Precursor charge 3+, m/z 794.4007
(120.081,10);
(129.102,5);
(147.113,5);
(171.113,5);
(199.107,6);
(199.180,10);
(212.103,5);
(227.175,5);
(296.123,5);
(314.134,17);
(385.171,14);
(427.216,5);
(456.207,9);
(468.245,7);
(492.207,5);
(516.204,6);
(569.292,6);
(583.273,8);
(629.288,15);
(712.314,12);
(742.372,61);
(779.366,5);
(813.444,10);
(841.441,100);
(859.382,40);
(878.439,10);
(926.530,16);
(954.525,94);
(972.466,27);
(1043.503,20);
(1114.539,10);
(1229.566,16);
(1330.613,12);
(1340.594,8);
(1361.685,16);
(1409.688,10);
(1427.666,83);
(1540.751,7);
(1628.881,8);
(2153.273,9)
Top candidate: RDEDLLVLPTDAALFEDSSFK - 99%
Elemental formula: C106H165N25O37 | Monoisotopic mass: 2380.1798 Da | Precursor mass error: +0.2 ppm | Bonds covered: 15 of 20 | Measured neutral mass: 2380.180 Da
What each peak is: 120.08 = immonium F; 129.10 = y1-H2O; 147.11 = y1; 171.11 = int PT-CO; 199.11 = int PT; 199.18 = int LL-CO; 227.18 = int LL; 296.12 = int PTD-H2O; 314.13 = int PTD; 385.17 = int PTDA; 427.22 = int LPTD; 456.21 = int PTDAA; 468.25 = y4; 516.20 = b4; 569.29 = int PTDAAL; 583.27 = y5; 629.29 = b5; 712.31 = y6; 742.37 = b6; 813.44 = a7; 841.44 = b7; 859.38 = y7; 926.53 = a8; 954.53 = b8; 972.47 = y8; 1043.50 = y9; 1114.54 = y10; 1229.57 = y11; 1330.61 = y12; 1427.67 = y13; 1540.75 = y14

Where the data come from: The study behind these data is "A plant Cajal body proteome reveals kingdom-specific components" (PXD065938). The sample was prepared from Nicotiana benthamiana. Experimental condition: material: leaf nuclear fractions and isolated Cajal bodies; extract: fluorescence-activated sorted nuclei and particles, crosslink reversed; method: label-free, Orbitrap Exploris 480, top20 HCD; pooled peak list. For digestion, trypsin was used. Fragment m/z values are singly charged equivalents where a charge could be assigned, and as recorded otherwise.